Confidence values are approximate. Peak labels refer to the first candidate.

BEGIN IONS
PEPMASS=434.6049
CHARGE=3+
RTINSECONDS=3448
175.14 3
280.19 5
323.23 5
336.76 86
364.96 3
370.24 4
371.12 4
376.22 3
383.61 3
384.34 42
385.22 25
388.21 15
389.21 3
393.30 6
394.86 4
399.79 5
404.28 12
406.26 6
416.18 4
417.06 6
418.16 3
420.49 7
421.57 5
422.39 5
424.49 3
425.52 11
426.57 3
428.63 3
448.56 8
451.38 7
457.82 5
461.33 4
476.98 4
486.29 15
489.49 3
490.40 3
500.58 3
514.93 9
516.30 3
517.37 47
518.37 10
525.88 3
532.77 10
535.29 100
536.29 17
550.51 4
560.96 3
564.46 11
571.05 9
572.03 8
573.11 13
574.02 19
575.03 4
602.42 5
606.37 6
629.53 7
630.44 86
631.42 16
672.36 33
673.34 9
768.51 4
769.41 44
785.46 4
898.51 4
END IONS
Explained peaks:
175.14  y1+
388.21  y3+
535.29  y4+
672.36  y5+
336.76  y5++
785.46  y6+
393.30  y6++
898.51  y7+
404.28  b1+
517.37  b2+
630.44  b3+
384.34  b4++
457.82  b5++
514.93  b6++
564.46  b7++
370.24  y3-H2O+
602.42  a3+
389.21  y3+ M+1
518.37  b2+ M+1
536.29  y4+ M+1
631.42  b3+ M+1
673.34  y5+ M+1
Call: (tmtpro)-VLIHFNVR (0.99)
Molecular formula: C55[13C]7H101N15[15N]2O13
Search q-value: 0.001
From protein: Pleckstrin homology domain-containing family B member 1 (PLEKHB1, Q9UF11)
Protein positions: 66-73

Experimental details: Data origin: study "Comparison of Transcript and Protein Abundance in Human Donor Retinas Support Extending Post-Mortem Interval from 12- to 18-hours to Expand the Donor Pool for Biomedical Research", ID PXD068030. organism=Homo sapiens. Conditions of this sample: material: retina (macular punch inferior to fovea); mixed in multiplex: post-mortem interval 12 h and 18 h, 7 donors; fraction: high pH fraction 33% acetonitrile. Peptides were produced with trypsin as the protease. Run on Orbitrap Eclipse, fragmented with CID. Fragment m/z values are accurate only to about 0.5.